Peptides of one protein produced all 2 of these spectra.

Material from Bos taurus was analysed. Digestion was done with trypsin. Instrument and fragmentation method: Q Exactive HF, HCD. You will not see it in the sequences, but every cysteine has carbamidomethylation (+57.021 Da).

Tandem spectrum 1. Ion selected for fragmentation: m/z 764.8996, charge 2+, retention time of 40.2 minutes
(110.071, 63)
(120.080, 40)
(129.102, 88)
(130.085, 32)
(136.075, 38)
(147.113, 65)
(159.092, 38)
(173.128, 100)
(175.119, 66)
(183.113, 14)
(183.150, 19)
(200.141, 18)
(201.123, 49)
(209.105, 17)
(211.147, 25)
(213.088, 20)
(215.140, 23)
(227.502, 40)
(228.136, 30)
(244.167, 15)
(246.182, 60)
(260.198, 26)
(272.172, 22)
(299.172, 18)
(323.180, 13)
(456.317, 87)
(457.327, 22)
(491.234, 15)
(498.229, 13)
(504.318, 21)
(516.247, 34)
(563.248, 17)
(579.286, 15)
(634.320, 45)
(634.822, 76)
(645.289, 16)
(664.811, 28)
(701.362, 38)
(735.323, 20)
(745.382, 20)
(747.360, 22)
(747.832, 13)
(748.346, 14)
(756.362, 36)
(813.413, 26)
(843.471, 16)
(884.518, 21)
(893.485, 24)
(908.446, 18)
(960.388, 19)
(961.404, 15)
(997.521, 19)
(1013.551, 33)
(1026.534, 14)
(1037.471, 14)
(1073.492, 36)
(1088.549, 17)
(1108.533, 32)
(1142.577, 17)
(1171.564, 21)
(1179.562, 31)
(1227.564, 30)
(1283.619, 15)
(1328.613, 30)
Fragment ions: [(147.11, "y1 +K"), (246.18, "y2 +V"), (456.32, "y4 +PI"), (884.52, "y8"), (1013.55, "y9 +E"), (1142.58, "y10 +E"), (516.25, "b4"), (645.29, "b5 +E"), (960.39, "b8 +GEE"), (1073.49, "b9 +I"), (1283.62, "b11 +PI"), (129.10, "y1-H2O"), (130.09, "y1-NH3"), (498.23, "b4-H2O"), (120.08, "imm(F)")]
Peptide call: [Gln->pyro-Glu]-QFKEEGEEIPIVK
Probability: 99%

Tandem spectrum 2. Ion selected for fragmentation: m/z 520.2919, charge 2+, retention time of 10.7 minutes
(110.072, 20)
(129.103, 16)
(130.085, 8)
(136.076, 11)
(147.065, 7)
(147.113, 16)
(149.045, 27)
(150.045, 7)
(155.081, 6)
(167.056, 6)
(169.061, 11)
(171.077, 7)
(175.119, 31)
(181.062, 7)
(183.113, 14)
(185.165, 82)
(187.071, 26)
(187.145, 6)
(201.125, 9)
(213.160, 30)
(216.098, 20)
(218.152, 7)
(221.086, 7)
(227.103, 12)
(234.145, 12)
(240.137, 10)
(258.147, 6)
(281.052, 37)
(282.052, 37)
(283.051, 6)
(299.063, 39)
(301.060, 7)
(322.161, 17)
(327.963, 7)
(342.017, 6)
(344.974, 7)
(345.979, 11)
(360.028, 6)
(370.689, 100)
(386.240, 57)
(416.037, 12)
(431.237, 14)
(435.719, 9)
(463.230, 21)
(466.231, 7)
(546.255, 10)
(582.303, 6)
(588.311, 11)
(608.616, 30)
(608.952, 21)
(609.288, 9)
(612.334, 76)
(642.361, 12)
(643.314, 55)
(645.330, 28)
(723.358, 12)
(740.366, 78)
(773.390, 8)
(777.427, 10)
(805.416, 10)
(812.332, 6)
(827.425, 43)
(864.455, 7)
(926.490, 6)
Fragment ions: [(147.11, "y1 +K"), (218.15, "y2 +A"), (386.24, "y4 +PA"), (258.15, "y5++ +E"), (612.33, "y6 +P"), (827.43, "y8 +SQ"), (926.49, "y9 +V"), (213.16, "b2 +LV"), (129.10, "y1-H2O"), (130.09, "y1-NH3"), (201.13, "y2-NH3"), (723.36, "y7-NH3"), (805.42, "b8-NH3"), (185.17, "a2"), (240.14, "int(PAA)"), (466.23, "int(PEPAA)")]
Peptide call: LVSQPEPAAK
Probability: 99%
Likely interfering peptide: EGIPPDQQR, charge 2, m/z 520.26; its peaks: y1 175.12, b2 187.07, y3 431.24, b6 609.29, y5 643.31, y6 740.37

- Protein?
  Apoptotic chromatin condensation inducer 1 (ACIN1, A0ABI0NNR2).

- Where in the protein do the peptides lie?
  QFKEEGEEIPIVK (303-315), LVSQPEPAAK (701-710).

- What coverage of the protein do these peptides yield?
  Coverage 2% (23/1334 residues).